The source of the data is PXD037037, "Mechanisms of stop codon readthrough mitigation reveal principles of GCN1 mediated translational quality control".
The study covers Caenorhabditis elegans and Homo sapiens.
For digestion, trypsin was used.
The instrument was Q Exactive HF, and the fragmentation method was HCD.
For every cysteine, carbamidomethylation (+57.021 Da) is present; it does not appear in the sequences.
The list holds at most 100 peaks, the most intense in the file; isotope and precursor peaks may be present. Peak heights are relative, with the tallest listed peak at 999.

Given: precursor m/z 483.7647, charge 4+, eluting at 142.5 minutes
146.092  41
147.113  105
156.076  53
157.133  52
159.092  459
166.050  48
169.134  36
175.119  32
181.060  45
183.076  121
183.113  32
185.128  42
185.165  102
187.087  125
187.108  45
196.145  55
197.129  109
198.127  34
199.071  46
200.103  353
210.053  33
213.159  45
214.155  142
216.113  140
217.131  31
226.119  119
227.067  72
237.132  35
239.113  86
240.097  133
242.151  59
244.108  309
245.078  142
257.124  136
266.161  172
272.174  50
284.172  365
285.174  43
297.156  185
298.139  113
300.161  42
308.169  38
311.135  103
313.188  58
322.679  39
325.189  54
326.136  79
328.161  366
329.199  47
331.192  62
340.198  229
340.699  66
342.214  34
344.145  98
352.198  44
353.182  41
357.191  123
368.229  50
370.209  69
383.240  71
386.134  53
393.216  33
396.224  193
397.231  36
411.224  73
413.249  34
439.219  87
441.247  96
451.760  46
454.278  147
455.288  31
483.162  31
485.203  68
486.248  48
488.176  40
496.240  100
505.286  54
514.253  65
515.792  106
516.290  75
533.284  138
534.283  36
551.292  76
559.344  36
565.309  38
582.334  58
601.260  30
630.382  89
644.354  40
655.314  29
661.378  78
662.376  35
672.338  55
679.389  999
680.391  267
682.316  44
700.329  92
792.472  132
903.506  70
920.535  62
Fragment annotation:
y1 +K: 147.113
y2 +H: 284.172
y3 +V: 383.240
y4 +A: 454.278
y5 +Q: 582.334
y6 +P: 679.389
y6^2: 340.198
y7 +I: 792.472
y8 +Q: 920.535
b2 +ED: 245.078
b3 +V: 344.145
b5 +LG: 514.253
b6 +W: 700.329
y2-H2O: 266.161
y5-NH3: 565.309
y8-NH3: 903.506
b2-H2O: 227.067
b3-H2O: 326.136
b4-H2O: 439.219
b5-H2O: 496.240
b6-H2O: 682.316
a6: 672.338
int PQA: 297.156
int AVH: 308.169
int IAQ: 313.188
int AQQ: 328.161
int LGW: 357.191
int QQI: 370.209
int PQAV: 396.224
int IAQQ: 441.247
int PQAVH: 533.284
immonium W: 159.092
y2 isotope: 285.174
y6^2 isotope: 340.699
int PQAV isotope: 397.231
int PQAVH isotope: 534.283
y6 isotope: 680.391
Top candidate: EDVLGWIAQQIPQAVHK - near certain, 99%
Mods: none | Chemical formula: C88H138N24O25 | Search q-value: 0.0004 | Protein match: Calponin homology domain-containing protein (chdp-1, P91027) | Observed mass: 1931.030 Da | Order not fixed by the main ion series: E1-D2, L4-G5, I7-Q9